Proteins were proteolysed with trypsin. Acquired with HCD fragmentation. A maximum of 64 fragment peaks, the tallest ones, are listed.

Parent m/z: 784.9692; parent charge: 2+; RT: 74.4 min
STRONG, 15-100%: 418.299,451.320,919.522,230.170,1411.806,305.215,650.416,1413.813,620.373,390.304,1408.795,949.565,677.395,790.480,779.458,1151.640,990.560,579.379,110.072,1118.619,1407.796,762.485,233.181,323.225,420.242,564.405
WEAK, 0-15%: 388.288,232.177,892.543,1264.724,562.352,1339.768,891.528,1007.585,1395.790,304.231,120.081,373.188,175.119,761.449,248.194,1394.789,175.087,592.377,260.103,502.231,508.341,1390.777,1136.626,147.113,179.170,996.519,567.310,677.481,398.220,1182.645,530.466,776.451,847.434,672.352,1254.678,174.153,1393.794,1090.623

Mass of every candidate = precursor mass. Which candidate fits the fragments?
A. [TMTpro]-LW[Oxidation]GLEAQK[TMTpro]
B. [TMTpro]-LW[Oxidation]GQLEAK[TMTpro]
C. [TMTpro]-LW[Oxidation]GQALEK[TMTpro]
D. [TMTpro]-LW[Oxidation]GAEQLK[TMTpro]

Choice A, [TMTpro]-LW[Oxidation]GLEAQK[TMTpro]. Looking at matched b and y ions, we get 14 for A, 8 for B, 8 for C and 9 for D.

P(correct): 90%
Peak annotations: 418.30 -> b1 | 451.32 -> y1 | 919.52 -> b5 | 305.22 -> whole tag | 650.42 -> y3 | 620.37 -> b2 | 390.30 -> a1 | 949.57 -> y6 | 677.40 -> b3 | 790.48 -> b4 | 779.46 -> y4 | 1151.64 -> y7 | 990.56 -> b6 | 579.38 -> y2 | 1118.62 -> b7 | 762.49 -> a4 | 892.54 -> y5 | 562.35 -> y2-NH3 | 891.53 -> a5 | 373.19 -> int. W[Oxidation]GL | 761.45 -> y4-H2O | 592.38 -> a2 | 260.10 -> int. W[Oxidation]G | 502.23 -> int. W[Oxidation]GLE | 776.45 -> precursor-NH3²⁺ | 1090.62 -> a7